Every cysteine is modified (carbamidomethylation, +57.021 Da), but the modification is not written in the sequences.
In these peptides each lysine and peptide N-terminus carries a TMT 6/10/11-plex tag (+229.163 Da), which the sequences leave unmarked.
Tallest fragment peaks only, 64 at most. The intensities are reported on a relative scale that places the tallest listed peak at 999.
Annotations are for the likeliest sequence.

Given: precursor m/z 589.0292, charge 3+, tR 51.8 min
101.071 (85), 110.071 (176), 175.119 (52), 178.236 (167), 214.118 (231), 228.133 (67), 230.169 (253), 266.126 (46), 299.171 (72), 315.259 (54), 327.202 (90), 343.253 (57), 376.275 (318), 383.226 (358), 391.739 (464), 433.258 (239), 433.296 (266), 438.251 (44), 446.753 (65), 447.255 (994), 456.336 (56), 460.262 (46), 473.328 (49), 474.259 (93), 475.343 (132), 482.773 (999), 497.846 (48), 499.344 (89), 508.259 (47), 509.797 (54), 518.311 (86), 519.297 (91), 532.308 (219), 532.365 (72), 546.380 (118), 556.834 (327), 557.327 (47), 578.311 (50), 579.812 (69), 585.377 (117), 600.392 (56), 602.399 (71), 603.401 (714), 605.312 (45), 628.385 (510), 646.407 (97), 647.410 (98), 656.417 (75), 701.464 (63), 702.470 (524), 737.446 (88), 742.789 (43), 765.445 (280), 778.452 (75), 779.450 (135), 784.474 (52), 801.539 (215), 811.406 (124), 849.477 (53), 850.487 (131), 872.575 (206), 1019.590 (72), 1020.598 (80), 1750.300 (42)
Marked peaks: 376.275 -> y1, 475.343 -> y2, 546.380 -> y3, 603.401 -> y4, 702.470 -> y5, 801.539 -> y6, 872.575 -> y7, 343.253 -> b1, 499.344 -> b3, 628.385 -> b4, 765.445 -> b5, 383.226 -> b5^2, 447.255 -> b6^2, 482.773 -> b7^2, 532.308 -> b8^2, 438.251 -> b6-H2O^2, 474.259 -> b7-NH3^2, 315.259 -> a1, 600.392 -> a4, 737.446 -> a5, 228.133 -> VGA internal, 266.126 -> HQ internal, 299.171 -> QAV internal, 327.202 -> AVVG internal, 101.071 -> imm(Q), 110.071 -> imm(H), 230.169 -> cleaved tag
Proposed peptide: LGVEHQAVVGAVK
Est. probability: 0.99
Runners-up: none
Chemical formula: C74[13C]8H139N19[15N]2O21 | Theoretical neutral mass: 1764.0663 Da | Share of listed intensity explained: 64% | Bond coverage: 11 of 12 | Protein match: Phenylalanine--tRNA ligase alpha subunit (FARSA, A0ABI8ARW3) | Protein positions: 30-42 | Species: Felis catus | Observed mass: 1764.066 Da

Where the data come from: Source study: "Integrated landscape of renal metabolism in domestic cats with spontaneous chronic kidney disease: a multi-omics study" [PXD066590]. In terms of species, the sample is from Felis catus. The digesting enzyme was trypsin. Instrument = Orbitrap Fusion Lumos.